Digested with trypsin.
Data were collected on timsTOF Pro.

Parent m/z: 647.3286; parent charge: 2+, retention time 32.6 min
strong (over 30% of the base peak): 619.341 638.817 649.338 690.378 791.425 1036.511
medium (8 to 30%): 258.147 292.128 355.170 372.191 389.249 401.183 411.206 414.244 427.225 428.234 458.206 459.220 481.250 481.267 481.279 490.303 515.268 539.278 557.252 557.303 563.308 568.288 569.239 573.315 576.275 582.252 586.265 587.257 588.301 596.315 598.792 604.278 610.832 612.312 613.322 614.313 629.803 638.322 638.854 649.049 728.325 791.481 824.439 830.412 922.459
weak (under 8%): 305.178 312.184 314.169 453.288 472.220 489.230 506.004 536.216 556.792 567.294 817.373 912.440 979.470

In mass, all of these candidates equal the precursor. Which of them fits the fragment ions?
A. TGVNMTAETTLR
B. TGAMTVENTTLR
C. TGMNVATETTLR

Option A. b and y ions matched: 11 for A, 3 for B and 5 for C.

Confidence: 99%
Annotation: b3 at 258.15, b4 at 372.19, y3 at 389.25, y4 at 490.30, y10++ at 568.29, b6-H2O at 586.27, b6-NH3 at 587.26, y11-NH3++ at 588.30, b6 at 604.28, y5 at 619.34, precursor-H2O++ at 638.32, precursor-NH3++ at 638.82, y6 at 690.38, y7 at 791.43, y8 at 922.46, y9 at 1036.51